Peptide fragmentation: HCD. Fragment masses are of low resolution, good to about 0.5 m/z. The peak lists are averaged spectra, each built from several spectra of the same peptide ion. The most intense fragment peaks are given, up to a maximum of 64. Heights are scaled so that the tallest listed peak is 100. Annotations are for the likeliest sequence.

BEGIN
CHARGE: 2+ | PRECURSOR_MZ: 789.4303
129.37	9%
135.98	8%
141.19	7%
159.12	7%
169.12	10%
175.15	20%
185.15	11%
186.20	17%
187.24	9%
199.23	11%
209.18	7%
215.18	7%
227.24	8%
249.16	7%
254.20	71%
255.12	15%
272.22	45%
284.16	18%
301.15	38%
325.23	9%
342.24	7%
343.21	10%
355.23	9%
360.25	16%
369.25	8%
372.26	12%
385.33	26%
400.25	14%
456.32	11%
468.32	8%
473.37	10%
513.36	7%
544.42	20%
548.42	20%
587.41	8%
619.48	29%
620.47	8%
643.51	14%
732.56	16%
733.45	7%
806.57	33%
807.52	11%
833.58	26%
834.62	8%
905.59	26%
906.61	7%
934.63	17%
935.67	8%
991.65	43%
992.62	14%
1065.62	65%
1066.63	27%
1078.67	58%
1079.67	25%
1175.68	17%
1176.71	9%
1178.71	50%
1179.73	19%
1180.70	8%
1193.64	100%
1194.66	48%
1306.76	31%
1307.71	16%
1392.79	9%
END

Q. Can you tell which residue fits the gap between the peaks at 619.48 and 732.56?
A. The gap is 113.08, which matches leucine or isoleucine (L/I), residue mass 113.08.

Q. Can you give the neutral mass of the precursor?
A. It is 1576.846 Da, since (m/z − 1.00728) × 2 gives that value.

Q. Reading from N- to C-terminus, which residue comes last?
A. It is arginine (R).

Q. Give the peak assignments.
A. y11 = 1193.64; b3-H2O or y2-H2O = 254.20; y10 = 1078.67; y11 iso1 = 1194.66; y2 or b3 = 272.22; y9 = 991.65; y12 = 1306.76; y5 = 619.48; y7 = 833.58; y3 or b4 = 385.33; y10 iso1 = 1079.67; y4 = 548.42; y1 = 175.15; y8 = 934.63; b12-H2O or y11-H2O = 1175.68; y6 = 732.56; y12 iso1 = 1307.71; y9 iso1 = 992.62; y5 iso1 = 620.47; y8 iso1 = 935.67; b6 = 587.41; y7 iso1 = 834.62; b2 = 159.12; b2-H2O = 141.19; y6 iso1 = 733.45

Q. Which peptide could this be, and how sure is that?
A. GTIIDSGTTLAYLPR
Confidence in the match: secure

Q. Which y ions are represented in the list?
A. y1, y4, y5, y6, y7, y8, y9, y10, y11 and y12.

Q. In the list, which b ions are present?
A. b2 and b6.

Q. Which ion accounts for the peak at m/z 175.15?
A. m/z 175.15 is due to y1, that is, the last residue (R), charge 1+.